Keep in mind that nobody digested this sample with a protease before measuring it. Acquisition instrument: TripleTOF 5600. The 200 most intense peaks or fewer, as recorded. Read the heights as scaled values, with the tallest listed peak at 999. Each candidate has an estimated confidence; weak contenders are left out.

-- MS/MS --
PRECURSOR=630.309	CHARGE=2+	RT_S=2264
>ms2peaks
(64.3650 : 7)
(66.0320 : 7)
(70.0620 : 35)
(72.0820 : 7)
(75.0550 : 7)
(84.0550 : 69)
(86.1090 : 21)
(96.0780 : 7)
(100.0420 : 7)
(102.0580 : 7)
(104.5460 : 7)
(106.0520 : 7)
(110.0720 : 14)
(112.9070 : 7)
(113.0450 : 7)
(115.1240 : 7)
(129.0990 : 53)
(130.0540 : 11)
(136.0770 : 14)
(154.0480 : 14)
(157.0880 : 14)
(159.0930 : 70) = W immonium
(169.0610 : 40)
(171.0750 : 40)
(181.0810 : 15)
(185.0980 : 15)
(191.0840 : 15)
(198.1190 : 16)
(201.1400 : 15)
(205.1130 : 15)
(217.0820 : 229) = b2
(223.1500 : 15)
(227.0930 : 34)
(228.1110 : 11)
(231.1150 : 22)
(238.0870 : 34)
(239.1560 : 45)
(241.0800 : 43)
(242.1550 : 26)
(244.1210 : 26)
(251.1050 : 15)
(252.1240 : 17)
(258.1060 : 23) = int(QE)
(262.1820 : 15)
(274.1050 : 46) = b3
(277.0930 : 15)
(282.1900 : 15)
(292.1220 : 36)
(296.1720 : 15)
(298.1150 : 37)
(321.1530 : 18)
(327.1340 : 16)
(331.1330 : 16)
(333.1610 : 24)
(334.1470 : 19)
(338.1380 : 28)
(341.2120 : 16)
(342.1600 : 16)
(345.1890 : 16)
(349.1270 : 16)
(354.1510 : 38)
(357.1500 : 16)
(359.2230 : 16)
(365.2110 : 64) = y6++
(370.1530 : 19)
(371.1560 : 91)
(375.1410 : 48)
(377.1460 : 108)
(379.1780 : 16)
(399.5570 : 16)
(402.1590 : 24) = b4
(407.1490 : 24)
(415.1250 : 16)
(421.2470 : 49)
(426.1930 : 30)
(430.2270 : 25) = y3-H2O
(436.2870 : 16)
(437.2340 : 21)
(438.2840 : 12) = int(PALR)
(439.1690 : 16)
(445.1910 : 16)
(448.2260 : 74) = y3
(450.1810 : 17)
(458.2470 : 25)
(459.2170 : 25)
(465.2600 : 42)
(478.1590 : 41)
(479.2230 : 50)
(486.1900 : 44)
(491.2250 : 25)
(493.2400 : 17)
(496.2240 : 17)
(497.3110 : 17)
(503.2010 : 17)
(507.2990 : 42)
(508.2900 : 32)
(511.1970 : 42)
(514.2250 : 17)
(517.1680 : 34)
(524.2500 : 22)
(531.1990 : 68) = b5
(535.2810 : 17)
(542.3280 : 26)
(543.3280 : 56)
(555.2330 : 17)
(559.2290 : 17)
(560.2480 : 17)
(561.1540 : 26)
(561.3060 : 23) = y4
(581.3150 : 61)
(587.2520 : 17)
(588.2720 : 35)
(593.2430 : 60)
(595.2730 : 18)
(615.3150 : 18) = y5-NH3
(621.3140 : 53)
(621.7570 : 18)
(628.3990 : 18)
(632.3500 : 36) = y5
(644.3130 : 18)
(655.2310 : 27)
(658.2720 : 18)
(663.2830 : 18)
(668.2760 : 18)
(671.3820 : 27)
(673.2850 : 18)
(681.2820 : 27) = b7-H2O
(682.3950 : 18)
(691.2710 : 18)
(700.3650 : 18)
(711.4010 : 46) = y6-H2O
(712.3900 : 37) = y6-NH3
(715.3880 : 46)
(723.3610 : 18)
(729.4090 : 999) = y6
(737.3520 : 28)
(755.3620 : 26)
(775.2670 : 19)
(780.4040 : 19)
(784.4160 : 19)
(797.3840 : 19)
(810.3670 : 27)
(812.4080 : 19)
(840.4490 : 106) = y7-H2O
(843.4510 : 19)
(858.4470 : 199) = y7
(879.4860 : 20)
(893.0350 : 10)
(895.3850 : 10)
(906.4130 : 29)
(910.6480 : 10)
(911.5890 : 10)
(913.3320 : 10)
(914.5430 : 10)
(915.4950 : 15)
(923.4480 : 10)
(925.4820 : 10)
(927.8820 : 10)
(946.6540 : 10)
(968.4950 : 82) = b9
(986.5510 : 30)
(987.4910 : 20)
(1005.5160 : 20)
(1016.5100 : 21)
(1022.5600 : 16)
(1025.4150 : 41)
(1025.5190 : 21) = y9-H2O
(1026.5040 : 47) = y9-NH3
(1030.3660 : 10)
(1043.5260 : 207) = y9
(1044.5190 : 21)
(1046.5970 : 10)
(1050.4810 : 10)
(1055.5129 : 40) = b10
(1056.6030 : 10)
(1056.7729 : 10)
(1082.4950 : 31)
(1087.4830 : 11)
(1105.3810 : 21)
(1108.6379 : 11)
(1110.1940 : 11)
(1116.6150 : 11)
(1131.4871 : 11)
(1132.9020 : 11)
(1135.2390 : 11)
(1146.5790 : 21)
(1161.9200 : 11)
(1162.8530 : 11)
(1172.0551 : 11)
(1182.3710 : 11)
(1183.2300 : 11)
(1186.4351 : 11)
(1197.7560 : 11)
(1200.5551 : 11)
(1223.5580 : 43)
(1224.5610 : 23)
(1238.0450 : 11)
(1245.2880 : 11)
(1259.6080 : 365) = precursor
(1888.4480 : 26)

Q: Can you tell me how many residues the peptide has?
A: 11 residues in total.

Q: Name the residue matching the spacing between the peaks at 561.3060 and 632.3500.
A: They sit 71.0440 apart, and that matches alanine (A) (residue mass 71.0371).

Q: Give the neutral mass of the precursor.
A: Computed: 1258.603 Da. Method: (m/z − 1.00728) × 2.

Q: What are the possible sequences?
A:
* SEGQEPALRSW	0.99

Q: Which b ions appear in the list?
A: b2, b3, b4, b5, b9 and b10.

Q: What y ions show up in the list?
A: y3, y4, y5, y6, y7 and y9.

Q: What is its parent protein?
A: WD repeat-containing protein 62 (WDR62, O43379), residues 1273 to 1283.